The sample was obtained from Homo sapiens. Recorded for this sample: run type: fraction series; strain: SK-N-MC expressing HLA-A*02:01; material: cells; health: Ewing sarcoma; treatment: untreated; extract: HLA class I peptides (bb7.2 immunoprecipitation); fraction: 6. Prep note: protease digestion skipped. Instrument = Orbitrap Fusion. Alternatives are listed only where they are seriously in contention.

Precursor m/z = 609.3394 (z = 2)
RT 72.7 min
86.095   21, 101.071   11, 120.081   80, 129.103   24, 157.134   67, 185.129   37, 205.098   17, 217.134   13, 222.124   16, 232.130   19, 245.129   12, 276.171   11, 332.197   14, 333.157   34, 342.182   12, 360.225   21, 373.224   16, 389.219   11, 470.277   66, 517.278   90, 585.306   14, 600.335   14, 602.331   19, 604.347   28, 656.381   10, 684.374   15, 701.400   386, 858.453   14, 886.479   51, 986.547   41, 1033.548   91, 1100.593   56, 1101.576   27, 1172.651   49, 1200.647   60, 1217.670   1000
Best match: ALFGQPPFKNV
ID confidence: 0.99
Modified residues: none
Molecular formula: C59H88N14O14
Mass error: +3.1 ppm
Bonds covered: 8 of 10
Protein: Isoleucine--tRNA ligase, cytoplasmic (IARS1, P41252)
Location: 577-587
Protein's organism: Homo sapiens
Observed mass: 1216.664 Da
Residues the ladder does not order: A1-L2, P7-F8
Peak identities:
86.095   21 = imm(L/I), 101.071   11 = imm(Q), 120.081   80 = imm(F), 129.103   24 = unknown, 157.134   67 = a2, 185.129   37 = b2, 205.098   17 = internal FG, 217.134   13 = internal PF-CO, 222.124   16 = unknown, 232.130   19 = y2, 245.129   12 = internal PF, 276.171   11 = internal FK, 332.197   14 = b3, 333.157   34 = internal FGQ, 342.182   12 = internal PPF, 360.225   21 = y3, 373.224   16 = internal PFK, 389.219   11 = b4, 470.277   66 = internal PPFK, 517.278   90 = b5, 585.306   14 = unknown, 600.335   14 = prec-H2O²⁺, 602.331   19 = unknown, 604.347   28 = y5, 656.381   10 = unknown, 684.374   15 = y6-NH3, 701.400   386 = y6, 858.453   14 = b8, 886.479   51 = y8, 986.547   41 = b9, 1033.548   91 = y9, 1100.593   56 = b10, 1101.576   27 = unknown, 1172.651   49 = unknown, 1200.647   60 = unknown, 1217.670   1000 = prec